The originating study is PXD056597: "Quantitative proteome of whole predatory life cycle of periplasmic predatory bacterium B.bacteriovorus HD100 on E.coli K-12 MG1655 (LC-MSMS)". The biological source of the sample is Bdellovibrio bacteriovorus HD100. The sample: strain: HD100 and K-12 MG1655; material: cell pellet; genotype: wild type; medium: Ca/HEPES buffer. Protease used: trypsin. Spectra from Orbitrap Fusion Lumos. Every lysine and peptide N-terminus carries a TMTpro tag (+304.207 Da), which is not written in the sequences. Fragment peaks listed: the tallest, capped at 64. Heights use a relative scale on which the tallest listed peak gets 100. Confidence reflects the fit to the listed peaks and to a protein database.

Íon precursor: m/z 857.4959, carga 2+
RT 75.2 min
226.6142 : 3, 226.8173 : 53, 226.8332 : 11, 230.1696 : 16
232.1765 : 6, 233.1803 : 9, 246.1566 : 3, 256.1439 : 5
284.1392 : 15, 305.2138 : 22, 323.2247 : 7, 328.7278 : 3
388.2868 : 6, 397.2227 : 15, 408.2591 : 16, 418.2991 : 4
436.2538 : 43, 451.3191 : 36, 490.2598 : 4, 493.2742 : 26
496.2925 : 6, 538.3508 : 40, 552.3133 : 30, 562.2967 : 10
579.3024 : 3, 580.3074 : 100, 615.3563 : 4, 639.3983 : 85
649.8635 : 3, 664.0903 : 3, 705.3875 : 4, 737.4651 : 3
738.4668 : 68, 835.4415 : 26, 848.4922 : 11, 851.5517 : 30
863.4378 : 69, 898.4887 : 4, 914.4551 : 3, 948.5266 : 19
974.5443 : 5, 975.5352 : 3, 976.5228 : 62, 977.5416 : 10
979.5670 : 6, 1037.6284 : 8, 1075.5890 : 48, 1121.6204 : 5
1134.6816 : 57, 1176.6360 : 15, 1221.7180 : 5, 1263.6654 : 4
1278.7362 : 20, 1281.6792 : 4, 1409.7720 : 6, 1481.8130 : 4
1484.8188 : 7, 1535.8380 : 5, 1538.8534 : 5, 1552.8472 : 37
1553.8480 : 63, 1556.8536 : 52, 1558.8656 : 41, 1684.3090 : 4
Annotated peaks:
451.3191	y1 +K
538.3508	y2 +S
639.3983	y3 +T
738.4668	y4 +V
851.5517	y5 +I
1037.6284	y6 +W
1134.6816	y7 +P
1221.7180	y8 +S
1278.7362	y9 +G
436.2538	b1 +M
493.2742	b2 +G
580.3074	b3 +S
863.4378	b5 +PW
976.5228	b6 +I
1075.5890	b7 +V
1176.6360	b8 +T
1263.6654	b9 +S
562.2967	b3-18
408.2591	a1
552.3133	a3
835.4415	a5
948.5266	a6
848.4922	precursor-18^2
256.1439	int PW-28
284.1392	int PW
397.2227	int PWI
496.2925	int PWIV
305.2138	tag ion
Match: MGSPWIVTSK (confidence 0.99)
Elemental formula: C66[13C]14H130N14[15N]4O20S; Monoisotopic mass: 1712.9781 Da; Precursor error: -0.5 ppm; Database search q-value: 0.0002; Neutral mass: 1712.977 Da; Residues the ladder does not order: none